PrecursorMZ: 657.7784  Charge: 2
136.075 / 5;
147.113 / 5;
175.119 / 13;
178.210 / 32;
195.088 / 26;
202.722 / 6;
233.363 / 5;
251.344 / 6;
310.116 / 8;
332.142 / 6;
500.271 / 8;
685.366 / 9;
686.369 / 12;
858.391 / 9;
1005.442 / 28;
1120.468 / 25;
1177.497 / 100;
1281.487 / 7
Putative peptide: HGDFYNYQDR
Assignment confidence: 99%
Modifications: none
Calculated monoisotopic mass: 1313.5425 Da
Intensity explained: 69%
Backbone bonds with an ion: 5 of 9
Observed mass: 1313.542 Da
Interpreted peaks: 136.075 imm. Y | 175.119 y1+ | 195.088 b2+ | 310.116 b3+ | 858.391 y6+ | 1005.442 y7+ | 1120.468 y8+ | 1177.497 y9+

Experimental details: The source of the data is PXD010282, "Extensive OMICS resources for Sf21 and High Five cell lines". Organisms in this study: Spodoptera frugiperda and Trichoplusia ni. Experimental condition: strain: High Five; material: cells; extract: tryptic peptides, high pH reversed-phase prefractionated; method: MaxQuant Andromeda peak list, HCD FTMS. Protease for the digest: trypsin. Fragment peaks have been charge-reduced to 1+ wherever their charge could be determined.